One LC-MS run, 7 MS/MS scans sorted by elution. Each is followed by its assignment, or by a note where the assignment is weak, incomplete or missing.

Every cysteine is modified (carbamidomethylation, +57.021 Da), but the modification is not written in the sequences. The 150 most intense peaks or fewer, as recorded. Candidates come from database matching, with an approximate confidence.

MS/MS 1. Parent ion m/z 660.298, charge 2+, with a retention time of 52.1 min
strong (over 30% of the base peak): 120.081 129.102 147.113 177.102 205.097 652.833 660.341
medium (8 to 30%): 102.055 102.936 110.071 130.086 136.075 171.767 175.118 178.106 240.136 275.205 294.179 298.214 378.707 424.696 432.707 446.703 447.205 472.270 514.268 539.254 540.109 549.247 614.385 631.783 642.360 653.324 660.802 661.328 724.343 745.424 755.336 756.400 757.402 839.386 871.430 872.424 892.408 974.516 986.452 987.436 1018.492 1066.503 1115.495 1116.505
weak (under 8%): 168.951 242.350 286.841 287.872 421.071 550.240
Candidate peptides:
* GFEDN[+0.9840]NKGYFK	high, 98%
Modified residues: deamidation on N5
Order taken from the database: G8-Y9
Peak identities: imm. E = 102.055, imm. F = 120.081, y1-H2O = 129.102, y1-NH3 = 130.086, imm. Y = 136.075, y1 = 147.113, a2 = 177.102, a2 isotope = 178.106, b2 = 205.097, y2 = 294.179, y6++ = 378.707, y4 = 514.268, y9-H2O++ = 549.247, y10++ = 631.783, y5 = 642.360, y6 = 756.400, y6 isotope = 757.402, y7 = 871.430, y8 = 986.452, y9 = 1115.495, y9 isotope = 1116.505

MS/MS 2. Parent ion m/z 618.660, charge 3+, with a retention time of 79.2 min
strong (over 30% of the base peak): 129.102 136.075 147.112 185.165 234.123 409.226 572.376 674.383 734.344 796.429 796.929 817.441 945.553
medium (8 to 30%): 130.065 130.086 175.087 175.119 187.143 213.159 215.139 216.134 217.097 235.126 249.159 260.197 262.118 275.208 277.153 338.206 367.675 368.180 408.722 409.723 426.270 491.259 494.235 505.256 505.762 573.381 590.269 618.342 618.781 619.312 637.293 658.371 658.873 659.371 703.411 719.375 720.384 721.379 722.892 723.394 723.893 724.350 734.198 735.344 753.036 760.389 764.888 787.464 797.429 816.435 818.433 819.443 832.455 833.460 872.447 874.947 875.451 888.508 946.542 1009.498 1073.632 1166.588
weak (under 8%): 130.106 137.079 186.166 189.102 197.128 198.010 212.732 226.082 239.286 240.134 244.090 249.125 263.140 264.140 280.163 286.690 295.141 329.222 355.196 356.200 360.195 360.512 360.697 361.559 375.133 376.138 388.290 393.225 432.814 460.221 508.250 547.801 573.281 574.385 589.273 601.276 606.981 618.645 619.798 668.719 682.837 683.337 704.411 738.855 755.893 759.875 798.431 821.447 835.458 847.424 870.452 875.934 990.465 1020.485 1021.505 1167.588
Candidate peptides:
* NFFENQKIEMPSLKK via the M+1 peak	high, 99%
Modified residues: none
Order taken from the database: N1-F2, N5-Q6, P11-S12
Peak identities: y1-H2O = 129.102, y1-NH3 = 130.086, y1-H2O isotope = 130.106, y1 = 147.112, a2 = 234.123, a2 isotope = 235.126, b2 = 262.118, y2 = 275.208, y5++ = 286.690, y3 = 388.290, internal PSLK = 426.270, y5 = 572.376, y5 isotope = 573.381, y5 2nd isotope = 574.385, y11++ = 658.371, y11++ isotope = 658.873, y11++ 2nd isotope = 659.371, y6 = 703.411, y6 isotope = 704.411, y12++ = 722.892, y12++ isotope = 723.394, y12++ 2nd isotope = 723.893, y13++ = 796.429, y13++ isotope = 796.929, y13++ 2nd isotope = 797.429, y7 = 832.455, y7 isotope = 833.460, y8 = 945.553, b8 = 1021.505, y9 = 1073.632

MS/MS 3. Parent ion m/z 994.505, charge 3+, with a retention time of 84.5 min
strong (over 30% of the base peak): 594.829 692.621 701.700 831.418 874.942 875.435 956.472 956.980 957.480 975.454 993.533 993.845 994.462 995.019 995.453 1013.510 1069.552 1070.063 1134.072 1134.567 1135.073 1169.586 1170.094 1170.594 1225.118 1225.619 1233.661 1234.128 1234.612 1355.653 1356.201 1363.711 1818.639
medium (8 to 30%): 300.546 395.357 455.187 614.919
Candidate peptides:
* AAESGVQ[+0.9840]AEIIYAQGEPAHEILNNAKEK	medium, 70%
* AAESGVQAEIIYAQGEPAHEILNNAKEK via the M+1 peak	very low, 20%
The extra dalton could be deamidation or an isotope peak.
Peak identities for the first candidate: y16++ = 874.942, y17++ = 956.472, y17++ isotope = 956.980, y17++ 2nd isotope = 957.480, y19++ = 1069.552, y19++ isotope = 1070.063, y20++ = 1134.072, y20++ isotope = 1134.567, y20++ 2nd isotope = 1135.073, y21++ = 1169.586, y21++ isotope = 1170.094, y21++ 2nd isotope = 1170.594, y22-H2O++ = 1225.118, y22-H2O++ isotope = 1225.619, y22++ = 1234.128, y25++ = 1355.653, y12 = 1363.711

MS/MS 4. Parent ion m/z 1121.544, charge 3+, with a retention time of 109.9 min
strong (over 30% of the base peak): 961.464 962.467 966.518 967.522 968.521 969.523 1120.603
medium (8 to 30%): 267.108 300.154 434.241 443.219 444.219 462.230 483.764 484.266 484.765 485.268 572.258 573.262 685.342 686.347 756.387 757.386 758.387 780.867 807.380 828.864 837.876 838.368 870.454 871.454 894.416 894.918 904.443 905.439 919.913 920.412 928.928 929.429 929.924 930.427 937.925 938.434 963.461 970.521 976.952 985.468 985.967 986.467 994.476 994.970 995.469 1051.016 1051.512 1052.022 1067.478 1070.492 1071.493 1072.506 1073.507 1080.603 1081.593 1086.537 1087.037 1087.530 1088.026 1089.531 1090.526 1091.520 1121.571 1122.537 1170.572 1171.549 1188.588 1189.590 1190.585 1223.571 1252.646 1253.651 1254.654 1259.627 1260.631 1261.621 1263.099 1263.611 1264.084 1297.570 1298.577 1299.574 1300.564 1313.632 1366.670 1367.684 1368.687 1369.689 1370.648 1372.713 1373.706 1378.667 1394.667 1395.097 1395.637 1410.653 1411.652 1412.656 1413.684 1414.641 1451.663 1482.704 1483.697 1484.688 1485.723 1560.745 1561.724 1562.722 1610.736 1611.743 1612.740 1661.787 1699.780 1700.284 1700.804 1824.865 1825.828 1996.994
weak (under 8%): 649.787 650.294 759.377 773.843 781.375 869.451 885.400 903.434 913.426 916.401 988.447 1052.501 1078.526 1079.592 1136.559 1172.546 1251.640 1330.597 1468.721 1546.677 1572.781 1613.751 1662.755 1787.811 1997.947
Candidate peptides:
* EHAEGDVHIENLSDQLSLLAVQGPEAETVMK via the M+3 peak	fairly high, 90%
Modified residues: none
Order taken from the database: E1-H2, A3-I9, E10-D14, E25-K31
Peak identities: b2 = 267.108, y8-NH3++ = 444.219, b14++ = 773.843, y7 = 807.380, b15-H2O++ = 828.864, b15++ = 837.876, b16-H2O++ = 885.400, b16++ = 894.416, b16++ isotope = 894.918, y8 = 904.443, y8 isotope = 905.439, b17-H2O++ = 928.928, b17-H2O++ isotope = 929.429, b17-H2O++ 2nd isotope = 929.924, b17-H2O++ 3rd isotope = 930.427, b17++ = 937.925, b17++ isotope = 938.434, y9 = 961.464, y9 isotope = 962.467, b18-H2O++ = 985.468, b18-H2O++ isotope = 985.967, b18-H2O++ 2nd isotope = 986.467, b9 = 988.447, b18++ = 994.476, b18++ isotope = 994.970, b18++ 2nd isotope = 995.469, b19++ = 1051.016, b19++ isotope = 1051.512, b19++ 2nd isotope = 1052.022, y10-NH3 = 1072.506, y10-NH3 isotope = 1073.507, b20++ = 1086.537, b20++ isotope = 1087.037, b20++ 2nd isotope = 1087.530, b20++ 3rd isotope = 1088.026, y10 = 1089.531, y10 isotope = 1090.526, y10 2nd isotope = 1091.520, y11-H2O = 1170.572, y11-NH3 = 1171.549, y11-NH3 isotope = 1172.546, y11 = 1188.588, y11 isotope = 1189.590, y11 2nd isotope = 1190.585, y12 = 1259.627, y12 isotope = 1260.631, y13 = 1372.713, y13 isotope = 1373.706, b13-NH3 = 1414.641, b28-NH3++ = 1483.697, b14 = 1546.677, b16 = 1787.811

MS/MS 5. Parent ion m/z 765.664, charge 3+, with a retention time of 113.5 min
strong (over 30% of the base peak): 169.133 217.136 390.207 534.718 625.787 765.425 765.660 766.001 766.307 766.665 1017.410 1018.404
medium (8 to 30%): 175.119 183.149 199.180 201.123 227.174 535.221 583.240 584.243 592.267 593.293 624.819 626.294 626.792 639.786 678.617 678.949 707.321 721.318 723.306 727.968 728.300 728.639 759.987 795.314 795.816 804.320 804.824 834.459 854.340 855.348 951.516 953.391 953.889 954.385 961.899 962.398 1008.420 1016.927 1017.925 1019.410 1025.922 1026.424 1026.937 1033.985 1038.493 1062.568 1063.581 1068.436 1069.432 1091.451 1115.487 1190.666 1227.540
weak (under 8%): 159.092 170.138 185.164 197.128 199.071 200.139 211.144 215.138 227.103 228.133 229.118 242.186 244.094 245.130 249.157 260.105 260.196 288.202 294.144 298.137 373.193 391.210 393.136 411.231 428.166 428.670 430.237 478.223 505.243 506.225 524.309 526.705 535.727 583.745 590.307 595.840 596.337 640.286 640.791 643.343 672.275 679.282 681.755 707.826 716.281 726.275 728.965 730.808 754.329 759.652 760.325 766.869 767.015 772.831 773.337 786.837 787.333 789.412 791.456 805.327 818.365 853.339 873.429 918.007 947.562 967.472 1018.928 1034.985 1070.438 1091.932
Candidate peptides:
* LMQSLDEVNPIYMMSDSGAR and a calcium ion in place of two protons (+37.947 Da), position not fixed by the fragments	fairly high, 90%
Peak identities: y1 = 175.119, a2 = 217.136, b2 = 245.130, b3 = 373.193, y4 = 390.207, y4 isotope = 391.210, y5 = 505.243, y6 = 592.267, y7 = 723.306, y19+++ = 727.968, y19+++ isotope = 728.300, y19+++ 2nd isotope = 728.639, precursor-H2O+++ = 759.652, precursor-H2O+++ isotope = 759.987, precursor-H2O+++ 2nd isotope = 760.325, precursor+++ = 765.660, precursor+++ isotope = 766.001, y14-H2O++ = 795.314, y14-H2O++ isotope = 795.816, y14++ = 804.320, y14++ isotope = 804.824, y14++ 2nd isotope = 805.327, y15-NH3++ = 853.339, y8 = 854.340, y8 isotope = 855.348, y17-NH3++ = 953.391, y17-NH3++ isotope = 953.889, y17-NH3++ 2nd isotope = 954.385, y17++ = 961.899, y17++ isotope = 962.398, y18-H2O++ = 1016.927, y9 = 1017.410, y18++ = 1025.922, y18++ isotope = 1026.424, b9 = 1068.436, b9 isotope = 1069.432, b9 2nd isotope = 1070.438, y19++ = 1091.451, y11 = 1227.540

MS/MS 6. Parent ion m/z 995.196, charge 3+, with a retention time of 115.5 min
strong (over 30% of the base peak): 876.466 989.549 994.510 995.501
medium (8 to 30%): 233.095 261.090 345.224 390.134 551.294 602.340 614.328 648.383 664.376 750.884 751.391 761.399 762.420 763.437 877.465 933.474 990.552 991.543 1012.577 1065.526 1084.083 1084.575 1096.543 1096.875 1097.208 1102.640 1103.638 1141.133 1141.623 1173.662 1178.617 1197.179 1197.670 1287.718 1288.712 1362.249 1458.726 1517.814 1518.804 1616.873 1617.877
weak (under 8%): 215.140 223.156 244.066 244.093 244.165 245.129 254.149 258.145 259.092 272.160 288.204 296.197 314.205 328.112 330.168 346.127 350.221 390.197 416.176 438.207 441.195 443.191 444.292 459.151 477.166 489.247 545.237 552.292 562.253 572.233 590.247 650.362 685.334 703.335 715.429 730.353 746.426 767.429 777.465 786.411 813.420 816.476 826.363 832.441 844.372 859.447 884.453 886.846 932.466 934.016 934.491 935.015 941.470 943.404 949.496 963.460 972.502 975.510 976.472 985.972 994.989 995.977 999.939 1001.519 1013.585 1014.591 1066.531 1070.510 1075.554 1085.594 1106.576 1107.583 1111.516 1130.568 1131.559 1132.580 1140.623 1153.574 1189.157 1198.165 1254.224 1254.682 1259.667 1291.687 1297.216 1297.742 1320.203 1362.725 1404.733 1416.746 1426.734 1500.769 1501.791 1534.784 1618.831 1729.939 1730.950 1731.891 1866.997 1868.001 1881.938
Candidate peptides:
* MEESLLISNVHIVTENAIINNGFVGIR via the M+1 peak	high, 99%
Modified residues: none
Order taken from the database: M1-E2, S8-V10, G22-F23
Peak identities: a2 = 233.095, internal EN = 244.093, internal EE = 259.092, b2 = 261.090, y2 = 288.204, internal SLL-H2O = 296.197, internal SLL = 314.205, internal EES-H2O = 328.112, y3 = 345.224, internal EES = 346.127, internal VHI = 350.221, b3 = 390.134, internal TENA = 416.176, internal SNVH = 438.207, y4 = 444.292, b4-H2O = 459.151, b4 = 477.166, a5 = 562.253, b5-H2O = 572.233, b5 = 590.247, y6 = 648.383, b6-H2O = 685.334, b6 = 703.335, y14-NH3++ = 750.884, y14-NH3++ isotope = 751.391, y7 = 762.420, y8-NH3 = 859.447, y8 = 876.466, y8 isotope = 877.465, b17-NH3++ = 932.466, y17++ = 934.016, y9 = 989.549, y9 isotope = 990.552, y20-NH3++ = 1075.554, y20++ = 1084.083, y10-NH3 = 1085.594, y10 = 1102.640, y10 isotope = 1103.638, y21++ = 1140.623, y21++ isotope = 1141.133, y11 = 1173.662, y22++ = 1197.179, y12 = 1287.718, y24-NH3++ = 1288.712, y24++ = 1297.216, b26++ = 1404.733, y13 = 1416.746, y14-NH3 = 1500.769, y14 = 1517.814, y14 isotope = 1518.804, y15 = 1616.873, y15 isotope = 1617.877, y16 = 1729.939, y16 isotope = 1730.950, y17 = 1866.997, y17 isotope = 1868.001

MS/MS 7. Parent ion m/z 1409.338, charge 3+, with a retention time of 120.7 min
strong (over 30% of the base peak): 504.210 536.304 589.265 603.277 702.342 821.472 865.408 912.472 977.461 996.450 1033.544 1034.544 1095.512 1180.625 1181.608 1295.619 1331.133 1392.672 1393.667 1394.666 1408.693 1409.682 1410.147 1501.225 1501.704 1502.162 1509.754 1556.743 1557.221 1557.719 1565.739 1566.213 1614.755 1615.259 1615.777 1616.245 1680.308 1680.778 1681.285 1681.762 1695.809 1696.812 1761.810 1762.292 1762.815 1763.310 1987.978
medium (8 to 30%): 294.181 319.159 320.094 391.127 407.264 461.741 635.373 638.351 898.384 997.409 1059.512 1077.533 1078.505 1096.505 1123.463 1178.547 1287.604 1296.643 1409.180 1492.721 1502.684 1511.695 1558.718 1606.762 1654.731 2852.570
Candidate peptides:
* VVGDM[+15.9949]ALYMVQNNLSEN[+0.9840]DVYEKGETLDFPDSVVELFK via the M+1 peak	fairly high, 85%
Modified residues: oxidation on M5 and deamidation on N17
Order taken from the database: V1-A6, N12-L14, E16-E21, G23-E24, T25-D27, P29-D30, S31-V32, F36-K37
Peak identities: y2 = 294.181, internal GDM[+15.9949]A = 391.127, y3 = 407.264, y4 = 536.304, b6 = 589.265, y5 = 635.373, b7-CH4SO = 638.351, b7 = 702.342, y7 = 821.472, b8 = 865.408, y16++ = 912.472, b9 = 996.450, y9 = 1033.544, y9 isotope = 1034.544, b10 = 1095.512, y10 = 1180.625, y22++ = 1287.604, y23++ = 1331.133, y26-H2O++ = 1492.721, y26++ = 1501.704, y13 = 1509.754, y27-H2O++ = 1556.743, y27-NH3++ = 1557.221, y27-NH3++ isotope = 1557.719, y27++ = 1565.739, y28-NH3++ = 1606.762, y29++ = 1680.778, y29++ isotope = 1681.285, y15 = 1695.809, y15 isotope = 1696.812, b16-H2O = 1762.815

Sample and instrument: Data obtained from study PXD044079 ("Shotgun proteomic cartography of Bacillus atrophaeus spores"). Origin (species): Bacillus atrophaeus ATCC 9372. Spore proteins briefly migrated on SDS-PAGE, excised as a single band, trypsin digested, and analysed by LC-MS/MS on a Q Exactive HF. Recorded for this sample: strain: ATCC 9372; material: spores; extract: SDS-PAGE single band, trypsin digest. Digestion: trypsin. Instrument | Q Exactive HF.